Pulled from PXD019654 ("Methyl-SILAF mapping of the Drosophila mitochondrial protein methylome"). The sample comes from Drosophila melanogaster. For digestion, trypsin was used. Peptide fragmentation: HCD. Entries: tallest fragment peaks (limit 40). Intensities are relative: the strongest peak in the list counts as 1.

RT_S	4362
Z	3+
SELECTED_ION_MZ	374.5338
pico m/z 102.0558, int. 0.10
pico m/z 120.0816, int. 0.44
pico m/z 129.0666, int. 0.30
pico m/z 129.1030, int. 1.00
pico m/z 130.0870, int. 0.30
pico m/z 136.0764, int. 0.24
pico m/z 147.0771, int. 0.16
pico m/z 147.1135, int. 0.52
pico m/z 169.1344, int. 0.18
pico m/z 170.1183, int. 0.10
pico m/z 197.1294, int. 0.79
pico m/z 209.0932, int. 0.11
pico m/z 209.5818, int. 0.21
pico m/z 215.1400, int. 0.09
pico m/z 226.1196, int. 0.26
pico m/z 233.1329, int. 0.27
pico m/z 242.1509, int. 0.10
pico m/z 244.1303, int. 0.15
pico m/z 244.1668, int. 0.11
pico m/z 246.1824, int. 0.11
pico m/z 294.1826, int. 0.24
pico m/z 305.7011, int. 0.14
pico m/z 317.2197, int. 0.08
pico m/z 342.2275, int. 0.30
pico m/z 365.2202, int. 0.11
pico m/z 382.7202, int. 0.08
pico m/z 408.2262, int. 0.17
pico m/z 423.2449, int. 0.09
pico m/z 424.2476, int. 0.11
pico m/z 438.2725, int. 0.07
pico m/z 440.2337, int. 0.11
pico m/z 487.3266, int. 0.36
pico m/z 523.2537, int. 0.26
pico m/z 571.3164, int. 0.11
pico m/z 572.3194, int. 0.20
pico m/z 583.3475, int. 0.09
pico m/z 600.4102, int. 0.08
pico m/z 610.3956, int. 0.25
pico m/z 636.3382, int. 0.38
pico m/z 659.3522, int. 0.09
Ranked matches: {"EIDKLDNFK": "99%"}
Modified residues: none; From protein: Isovaleryl-CoA dehydrogenase, mitochondrial (Ivd, Q9VSL9); Location: 64-72; Stretches of unproven order: E1-I2
Peak annotations: 147.1135 -> y1 | 294.1826 -> y2 | 408.2262 -> y3 | 523.2537 -> y4 | 636.3382 -> y5 | 382.7202 -> y6^2 | 440.2337 -> y7^2 | 129.1030 -> y1-18 | 130.0870 -> y1-17 | 102.0558 -> a1 | 215.1400 -> a2 | 120.0816 -> imm(F)